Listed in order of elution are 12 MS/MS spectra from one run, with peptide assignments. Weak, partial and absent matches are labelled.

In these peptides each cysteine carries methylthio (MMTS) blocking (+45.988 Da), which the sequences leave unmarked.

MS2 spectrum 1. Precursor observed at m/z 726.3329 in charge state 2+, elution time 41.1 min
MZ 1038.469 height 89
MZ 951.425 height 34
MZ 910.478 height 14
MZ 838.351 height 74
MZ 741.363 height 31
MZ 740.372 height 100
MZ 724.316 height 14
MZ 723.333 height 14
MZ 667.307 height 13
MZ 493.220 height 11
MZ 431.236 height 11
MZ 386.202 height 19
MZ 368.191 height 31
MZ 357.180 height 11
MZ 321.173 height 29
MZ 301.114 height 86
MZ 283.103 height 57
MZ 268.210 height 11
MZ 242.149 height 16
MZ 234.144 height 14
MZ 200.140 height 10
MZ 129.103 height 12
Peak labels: 234.144: y2 +SK; 321.173: y3 +S; 493.220: y5 +GN(+0.98); 724.316: y8 +SGS; 838.351: y9 +N; 951.425: y10 +I; 1038.469: y11 +S; 301.114: b3 +EGN; 129.103: y1-H2O; 283.103: b3-H2O
Assignment: EGNISINSGSGN(+0.98)SSK
Posterior probability: 85%
Alternatives: EGNISIN(+0.98)SGSGNSSK [10%]
Elemental formula: C56H94N18O27
Precursor error: -1.6 ppm
Protein match: Ras-related protein SEC4 (SEC4, P07560)
Taxon: Saccharomyces cerevisiae
Neutral mass: 1450.651 Da

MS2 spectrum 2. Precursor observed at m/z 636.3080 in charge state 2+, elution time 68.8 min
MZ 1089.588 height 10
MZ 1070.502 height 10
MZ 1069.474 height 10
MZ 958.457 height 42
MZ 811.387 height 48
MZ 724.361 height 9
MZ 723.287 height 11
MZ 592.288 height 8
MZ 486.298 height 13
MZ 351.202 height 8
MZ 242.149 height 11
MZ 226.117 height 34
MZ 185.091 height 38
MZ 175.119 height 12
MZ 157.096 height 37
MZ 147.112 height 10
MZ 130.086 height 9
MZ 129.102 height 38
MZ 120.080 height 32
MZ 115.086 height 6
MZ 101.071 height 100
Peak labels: 147.112: y1 +K; 351.202: y3 +GF; 724.361: y7; 811.387: y8 +S; 958.457: y9 +F; 592.288: y11++ +PQ; 185.091: b2 +SP; 129.102: y1-H2O; 130.086: y1-NH3; 157.096: a2; 226.117: int(PQ); 101.071: immonium Q; 120.080: immonium F
Assignment: SPQFSTNSAGFK at M+1
Posterior probability: 99%
Elemental formula: C56H83N15O19
Protein match: Morphogenesis-related protein MSB1 (MSB1, P21339)
Taxon: Saccharomyces cerevisiae
Neutral mass: 1270.601 Da (M+1 peak)

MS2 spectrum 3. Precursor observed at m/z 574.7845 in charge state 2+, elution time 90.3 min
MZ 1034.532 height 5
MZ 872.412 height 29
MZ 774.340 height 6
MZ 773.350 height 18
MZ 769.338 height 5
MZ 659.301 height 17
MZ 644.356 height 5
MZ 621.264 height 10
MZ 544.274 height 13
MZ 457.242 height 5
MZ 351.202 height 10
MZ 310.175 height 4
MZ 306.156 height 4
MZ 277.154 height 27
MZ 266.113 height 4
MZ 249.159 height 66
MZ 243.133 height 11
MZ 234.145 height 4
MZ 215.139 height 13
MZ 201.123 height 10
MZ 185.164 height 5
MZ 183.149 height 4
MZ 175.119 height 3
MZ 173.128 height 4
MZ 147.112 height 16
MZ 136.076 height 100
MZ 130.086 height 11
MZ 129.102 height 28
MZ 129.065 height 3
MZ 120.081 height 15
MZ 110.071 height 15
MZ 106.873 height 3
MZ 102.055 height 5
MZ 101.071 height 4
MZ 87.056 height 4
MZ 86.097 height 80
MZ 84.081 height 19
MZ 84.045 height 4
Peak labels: 147.112: y1 +K; 310.175: y2 +Y; 457.242: y3 +F; 544.274: y4 +S; 659.301: y5 +N(+0.98); 773.350: y6 +N; 872.412: y7 +V; 277.154: b2 +YL; 129.102: y1-H2O; 130.086: y1-NH3; 249.159: a2; 84.081: immonium K-NH3; 86.097: immonium L/I; 87.056: immonium N; 120.081: immonium F; 136.076: immonium Y
Assignment: YLVNN(+0.98)SFYK
Posterior probability: 98%
Elemental formula: C55H77N11O16
Precursor error: -0.5 ppm
Protein match: Dolichyl-diphosphooligosaccharide--protein glycosyltransferase subunit STT3 (STT3, P39007)
Taxon: Saccharomyces cerevisiae
Neutral mass: 1147.554 Da

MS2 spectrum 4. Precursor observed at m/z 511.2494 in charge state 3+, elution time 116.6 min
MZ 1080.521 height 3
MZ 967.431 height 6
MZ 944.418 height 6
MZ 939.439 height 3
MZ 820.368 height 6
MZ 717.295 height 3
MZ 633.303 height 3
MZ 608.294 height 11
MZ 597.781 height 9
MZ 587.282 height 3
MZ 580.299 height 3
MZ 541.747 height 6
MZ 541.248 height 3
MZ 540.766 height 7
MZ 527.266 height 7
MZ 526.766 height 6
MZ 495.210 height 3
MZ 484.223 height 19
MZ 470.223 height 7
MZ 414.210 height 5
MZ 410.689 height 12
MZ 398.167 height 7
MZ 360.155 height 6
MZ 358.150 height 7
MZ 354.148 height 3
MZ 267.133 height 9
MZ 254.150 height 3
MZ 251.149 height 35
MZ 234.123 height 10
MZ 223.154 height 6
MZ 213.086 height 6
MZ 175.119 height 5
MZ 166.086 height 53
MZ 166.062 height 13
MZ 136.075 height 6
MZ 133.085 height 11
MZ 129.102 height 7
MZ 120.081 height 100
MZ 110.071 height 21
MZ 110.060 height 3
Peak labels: 166.086: y1 +F; 267.133: y2 +T; 251.149: b2 +LH; 414.210: b3 +Y; 608.294: b5 +GH; 820.368: b7 +PD; 410.689: b7++; 967.431: b8 +F; 484.223: b8++; 1080.521: b9 +I; 540.766: b9++; 597.781: b10++ +N; 633.303: b11++ +A; 223.154: a2; 580.299: a5; 939.439: a8; 213.086: int(PD); 358.150: int(HYG); 360.155: int(PDF); 495.210: int(HYGH); 587.282: int(PDFIN); 110.071: immonium H; 120.081: immonium F; 136.075: immonium Y
Assignment: LHYGHPDFINATF
Posterior probability: 99%
Elemental formula: C73H98N18O19
Precursor error: +0.5 ppm
Neutral mass: 1530.726 Da

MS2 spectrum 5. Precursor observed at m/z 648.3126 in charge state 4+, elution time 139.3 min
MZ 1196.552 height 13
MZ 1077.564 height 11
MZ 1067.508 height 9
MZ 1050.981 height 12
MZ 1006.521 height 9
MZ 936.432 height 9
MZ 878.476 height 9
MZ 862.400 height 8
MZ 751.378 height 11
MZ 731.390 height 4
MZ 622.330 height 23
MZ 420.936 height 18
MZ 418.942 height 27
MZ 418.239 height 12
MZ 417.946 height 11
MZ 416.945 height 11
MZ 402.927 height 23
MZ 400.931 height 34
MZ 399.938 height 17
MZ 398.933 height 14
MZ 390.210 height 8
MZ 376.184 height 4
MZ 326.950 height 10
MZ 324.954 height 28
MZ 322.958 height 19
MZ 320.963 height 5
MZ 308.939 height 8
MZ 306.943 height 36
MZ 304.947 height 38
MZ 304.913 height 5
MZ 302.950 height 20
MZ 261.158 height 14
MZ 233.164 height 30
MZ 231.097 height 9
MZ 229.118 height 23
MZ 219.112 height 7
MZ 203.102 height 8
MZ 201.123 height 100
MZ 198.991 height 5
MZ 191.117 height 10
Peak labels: 418.239: y4; 622.330: y6 +GF; 751.378: y7 +E; 1067.508: y10 +TSQ; 1196.552: y11 +E; 862.400: y15++; 1050.981: y18++ +TEF; 229.118: b2 +DI; 376.184: b3 +F; 201.123: a2
Assignment: DIFLTEFDFHKETSQEGFSGVR at M+1
Posterior probability: 90%
Elemental formula: C117H169N29O38
Protein match: Polyphosphatidylinositol phosphatase INP53 (INP53, Q12271)
Taxon: Saccharomyces cerevisiae
Neutral mass: 2589.221 Da (M+1 peak)

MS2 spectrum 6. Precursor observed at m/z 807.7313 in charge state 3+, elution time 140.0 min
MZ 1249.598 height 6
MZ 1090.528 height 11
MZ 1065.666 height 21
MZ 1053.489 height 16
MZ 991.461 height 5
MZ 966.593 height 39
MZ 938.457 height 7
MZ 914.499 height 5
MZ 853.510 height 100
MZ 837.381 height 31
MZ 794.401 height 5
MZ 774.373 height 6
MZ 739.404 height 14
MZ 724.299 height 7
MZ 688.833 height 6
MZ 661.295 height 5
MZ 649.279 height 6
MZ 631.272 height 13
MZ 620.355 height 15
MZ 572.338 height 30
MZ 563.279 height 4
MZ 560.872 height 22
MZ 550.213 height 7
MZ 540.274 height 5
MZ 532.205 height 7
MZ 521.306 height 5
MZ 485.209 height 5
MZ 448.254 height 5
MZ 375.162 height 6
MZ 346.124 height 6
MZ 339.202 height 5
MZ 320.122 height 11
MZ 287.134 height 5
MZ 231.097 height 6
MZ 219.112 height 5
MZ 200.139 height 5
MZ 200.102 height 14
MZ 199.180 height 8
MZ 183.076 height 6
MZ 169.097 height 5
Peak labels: 375.162: y3 +QNN; 661.295: y6 +GTQ; 774.373: y7 +I; 724.299: b6; 837.381: b7 +L; 991.461: b9 +PG; 1090.528: b10 +V; 688.833: b13++ +TNA; 485.209: y4-H2O; 739.404: b7-H3PO4
Assignment: ARTS(+79.97)LDLPGVTNAASLIGTQQNN
Posterior probability: 75%
Alternatives: ART(+79.97)SLDLPGVTNAASLIGTQQNN [10%]
Protein match: Phospholipid-transporting ATPase DNF1 (DNF1, P32660)
Taxon: Saccharomyces cerevisiae
Neutral mass: 2420.172 Da

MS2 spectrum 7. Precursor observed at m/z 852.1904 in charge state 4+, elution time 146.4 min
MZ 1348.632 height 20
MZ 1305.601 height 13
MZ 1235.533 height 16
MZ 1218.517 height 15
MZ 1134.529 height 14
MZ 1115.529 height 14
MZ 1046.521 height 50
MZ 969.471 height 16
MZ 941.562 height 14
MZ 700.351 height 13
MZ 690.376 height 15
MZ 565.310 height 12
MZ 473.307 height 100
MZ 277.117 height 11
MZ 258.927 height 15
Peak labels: 473.307: y4; 941.562: y9; 1235.533: b10; 1348.632: b11 +I; 1218.517: b10-NH3; 277.117: int(FE)
Assignment: IDDDLNREYTIFEAVQAQNEVGNAIIPTKK at M+1
Posterior probability: 55%
Neutral mass: 3404.732 Da (M+1 peak)

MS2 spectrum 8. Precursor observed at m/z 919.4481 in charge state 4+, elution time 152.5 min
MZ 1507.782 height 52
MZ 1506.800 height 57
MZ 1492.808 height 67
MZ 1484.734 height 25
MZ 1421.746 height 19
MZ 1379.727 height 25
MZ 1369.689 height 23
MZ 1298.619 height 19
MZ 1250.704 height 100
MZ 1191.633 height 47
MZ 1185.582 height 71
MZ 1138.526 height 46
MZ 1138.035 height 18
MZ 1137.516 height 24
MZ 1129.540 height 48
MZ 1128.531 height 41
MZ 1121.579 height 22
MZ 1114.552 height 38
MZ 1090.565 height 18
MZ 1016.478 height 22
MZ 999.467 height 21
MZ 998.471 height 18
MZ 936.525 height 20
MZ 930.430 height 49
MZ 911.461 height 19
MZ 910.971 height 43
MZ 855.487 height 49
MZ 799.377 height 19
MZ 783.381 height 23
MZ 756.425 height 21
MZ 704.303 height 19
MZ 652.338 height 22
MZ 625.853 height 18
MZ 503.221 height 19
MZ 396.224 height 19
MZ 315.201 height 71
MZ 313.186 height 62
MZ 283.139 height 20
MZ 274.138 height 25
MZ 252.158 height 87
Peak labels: 783.381: y6; 930.430: y7 +M(+15.99); 1114.552: y9 +AI; 1185.582: y10 +A; 1369.689: y12 +AI; 1484.734: y13 +D; 1137.516: y20++; 313.186: b3 +VNV; 652.338: b7; 1016.478: b10 +YNS; 1121.579: y10-CH4SO; 1128.531: y20-H2O++; 998.471: b10-H2O; 999.467: b10-NH3; 503.221: int(PNGAY)
Assignment: VNVPNGAYNSLISAGFDNDQIDAIAAIM(+15.99)AYHHQK at M+1
Posterior probability: 80%
Neutral mass: 3673.763 Da (M+1 peak)

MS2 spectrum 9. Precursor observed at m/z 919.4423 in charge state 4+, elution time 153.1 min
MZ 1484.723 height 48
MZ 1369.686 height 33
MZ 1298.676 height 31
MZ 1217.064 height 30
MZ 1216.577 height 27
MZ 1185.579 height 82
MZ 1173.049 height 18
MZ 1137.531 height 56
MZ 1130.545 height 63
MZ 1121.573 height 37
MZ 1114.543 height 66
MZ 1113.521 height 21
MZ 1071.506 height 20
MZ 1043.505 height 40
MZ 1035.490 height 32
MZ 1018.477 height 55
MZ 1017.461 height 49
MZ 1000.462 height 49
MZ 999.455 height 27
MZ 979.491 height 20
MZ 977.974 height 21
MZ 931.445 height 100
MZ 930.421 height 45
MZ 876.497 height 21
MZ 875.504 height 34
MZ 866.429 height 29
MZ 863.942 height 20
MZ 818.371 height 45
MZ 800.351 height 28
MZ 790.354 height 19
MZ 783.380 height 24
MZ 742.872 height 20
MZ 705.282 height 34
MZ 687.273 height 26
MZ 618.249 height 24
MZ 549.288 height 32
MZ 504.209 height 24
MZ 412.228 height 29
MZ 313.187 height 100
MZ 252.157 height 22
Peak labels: 412.228: y3 +HQK; 549.288: y4 +H; 783.380: y6 +AY; 1043.505: y8 +IM(+15.99); 1114.543: y9 +A; 1185.579: y10 +A; 1298.676: y11 +I; 1369.686: y12 +A; 1484.723: y13 +D; 742.872: y13++; 977.974: y17++; 1035.490: y18++ +D; 1137.531: y20++ +GF; 1173.049: y21++ +A; 1216.577: y22++ +S; 313.187: b3 +VNV; 930.421: b9; 1017.461: b10 +S; 1130.545: b11 +L; 866.429: y7-CH4SO; 999.455: b10-H2O; 1113.521: b11-NH3; 504.209: int(PN(+0.98)GAY); 618.249: int(PN(+0.98)GAYN)
Assignment: VNVPN(+0.98)GAYNSLISAGFDNDQIDAIAAIM(+15.99)AYHHQK
Posterior probability: 85%
Alternatives: VNVPNGAYN(+0.98)SLISAGFDNDQIDAIAAIM(+15.99)AYHHQK [5%]
Elemental formula: C161H244N44O53S
Precursor error: -1.9 ppm
Protein match: Transcriptional activator of sulfur metabolism MET4 (MET4, P32389)
Taxon: Saccharomyces cerevisiae
Neutral mass: 3673.740 Da

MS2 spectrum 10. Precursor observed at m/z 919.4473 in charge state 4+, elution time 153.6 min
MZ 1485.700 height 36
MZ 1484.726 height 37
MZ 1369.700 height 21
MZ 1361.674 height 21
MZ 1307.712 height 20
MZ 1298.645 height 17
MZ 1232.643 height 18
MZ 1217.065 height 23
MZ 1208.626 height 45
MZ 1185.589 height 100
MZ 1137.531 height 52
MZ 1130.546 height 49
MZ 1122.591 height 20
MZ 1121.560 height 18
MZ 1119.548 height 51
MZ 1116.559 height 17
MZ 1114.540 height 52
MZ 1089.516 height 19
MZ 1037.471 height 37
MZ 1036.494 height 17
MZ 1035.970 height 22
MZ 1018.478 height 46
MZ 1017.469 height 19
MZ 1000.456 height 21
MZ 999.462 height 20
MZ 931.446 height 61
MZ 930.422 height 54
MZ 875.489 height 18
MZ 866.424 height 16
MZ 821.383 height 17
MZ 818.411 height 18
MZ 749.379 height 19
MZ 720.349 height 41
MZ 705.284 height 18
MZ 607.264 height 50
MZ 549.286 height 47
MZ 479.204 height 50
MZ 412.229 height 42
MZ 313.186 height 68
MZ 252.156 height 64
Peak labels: 412.229: y3 +HQK; 549.286: y4 +H; 1114.540: y9; 1185.589: y10 +A; 1369.700: y12 +AI; 1484.726: y13 +D; 1137.531: y20++; 313.186: b3 +VNV; 930.422: b9; 1017.469: b10 +S; 1130.546: b11 +L; 866.424: y7-CH4SO; 999.462: b10-H2O
Assignment: VNVPN(+0.98)GAYNSLISAGFDNDQIDAIAAIM(+15.99)AYHHQK
Posterior probability: 75%
Alternatives: VNVPNGAYN(+0.98)SLISAGFDNDQIDAIAAIM(+15.99)AYHHQK [10%]
Protein match: Transcriptional activator of sulfur metabolism MET4 (MET4, P32389)
Taxon: Saccharomyces cerevisiae
Neutral mass: 3673.760 Da

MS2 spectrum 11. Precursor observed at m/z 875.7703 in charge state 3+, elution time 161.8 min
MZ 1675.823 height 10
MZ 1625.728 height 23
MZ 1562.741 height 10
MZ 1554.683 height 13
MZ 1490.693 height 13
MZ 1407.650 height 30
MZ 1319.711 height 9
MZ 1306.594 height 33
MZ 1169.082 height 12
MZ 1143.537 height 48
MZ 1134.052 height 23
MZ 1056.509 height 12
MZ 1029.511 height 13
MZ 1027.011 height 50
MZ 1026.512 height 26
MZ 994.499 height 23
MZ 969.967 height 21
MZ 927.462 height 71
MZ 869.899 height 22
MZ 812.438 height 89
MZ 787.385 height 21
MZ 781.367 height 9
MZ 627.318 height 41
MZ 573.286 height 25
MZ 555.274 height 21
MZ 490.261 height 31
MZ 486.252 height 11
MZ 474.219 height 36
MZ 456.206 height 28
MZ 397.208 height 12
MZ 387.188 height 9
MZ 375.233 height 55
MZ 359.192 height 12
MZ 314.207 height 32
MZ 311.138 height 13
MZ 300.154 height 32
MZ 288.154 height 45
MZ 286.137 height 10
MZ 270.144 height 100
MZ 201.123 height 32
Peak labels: 375.233: y3 +SLR; 490.261: y4 +D; 627.318: y5 +H; 812.438: y7 +GK; 927.462: y8 +N(+0.98); 1056.509: y9 +E; 1143.537: y10 +S; 1306.594: y11 +Y; 1407.650: y12 +T; 1554.683: y13 +M(+15.99); 1625.728: y14 +A; 869.899: y15++ +L; 969.967: y17++ +SI; 1026.512: y18++ +L; 1169.082: y21++ +ADV; 288.154: b3 +SSL; 359.192: b4 +A; 474.219: b5 +D; 573.286: b6 +V; 1490.693: y13-CH4SO; 270.144: b3-H2O; 456.206: b5-H2O; 555.274: b6-H2O; 201.123: int(SL); 286.137: int(ADV); 300.154: int(LAD); 314.207: int(LSI); 387.188: int(SLAD); 1027.011: y18++ isotope
Assignment: SSLADVLSILAM(+15.99)TYSEN(+0.98)GKHDSLR at M+1
Posterior probability: 90%
Elemental formula: C111H182N30O41S
Protein match: 26S proteasome regulatory subunit RPN1 (RPN1, P38764)
Taxon: Saccharomyces cerevisiae
Neutral mass: 2624.289 Da (M+1 peak)

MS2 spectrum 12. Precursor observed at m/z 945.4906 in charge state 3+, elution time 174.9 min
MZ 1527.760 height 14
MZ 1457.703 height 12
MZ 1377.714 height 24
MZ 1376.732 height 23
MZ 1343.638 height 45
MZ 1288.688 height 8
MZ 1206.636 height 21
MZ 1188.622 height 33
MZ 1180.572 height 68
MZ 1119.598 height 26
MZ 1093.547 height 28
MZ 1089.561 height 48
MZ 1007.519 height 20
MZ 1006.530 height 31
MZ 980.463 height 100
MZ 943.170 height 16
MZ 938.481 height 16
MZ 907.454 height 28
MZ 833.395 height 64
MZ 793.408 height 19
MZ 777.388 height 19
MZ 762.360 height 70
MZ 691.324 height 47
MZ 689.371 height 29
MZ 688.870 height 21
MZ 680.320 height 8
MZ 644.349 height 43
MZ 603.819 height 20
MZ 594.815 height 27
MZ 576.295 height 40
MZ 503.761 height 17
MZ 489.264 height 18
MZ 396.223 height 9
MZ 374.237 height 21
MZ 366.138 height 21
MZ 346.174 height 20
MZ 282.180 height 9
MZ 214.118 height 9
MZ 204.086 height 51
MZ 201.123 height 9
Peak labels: 374.237: y3 +NLK; 489.264: y4 +D; 576.295: y5 +S; 691.324: y6 +D; 762.360: y7 +A; 833.395: y8 +A; 980.463: y9 +F; 1093.547: y10 +L; 1180.572: y11 +S; 1343.638: y12 +Y; 1527.760: y14 +AL; 680.320: b6; 793.408: b7 +I; 907.454: b8 +N; 503.761: b9++ +V; 1119.598: b10 +L; 1206.636: b11 +S; 603.819: b11++; 1376.732: b13 +VA; 688.870: b13++; 1188.622: b11-H2O; 594.815: b11-H2O++; 644.349: b12-H2O++; 201.123: int(LS); 214.118: int(NV); 689.371: b13++ isotope
Assignment: KSYDSVINVLSVALYSLFAADSDNLK at M+2
Posterior probability: 99%
Elemental formula: C128H202N30O42
Protein match: Squalene epoxidase ERG1 (ERG1, P32476)
Taxon: Saccharomyces cerevisiae
Neutral mass: 2833.450 Da (M+2 peak)

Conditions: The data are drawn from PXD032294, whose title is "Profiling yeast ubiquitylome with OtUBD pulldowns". Sample source (organism): Saccharomyces cerevisiae. The study tests an affinity resin built from a high-affinity ubiquitin-binding domain (OtUBD) for enriching ubiquitylated proteins from budding yeast lysates. One experiment compares OtUBD resin with a control resin under native and denaturing lysis. A second compares OtUBD-enriched ubiquitylomes of wild-type yeast with E3 ligase deletion strains (bre1Δ, pib1Δ) by label-free quantitation. Sample conditions: material: whole cell lysate, affinity pulldown eluate; medium: YPD; time: mid-exponential phase. Proteolytic enzyme: trypsin. The mass spectrometer was Q Exactive.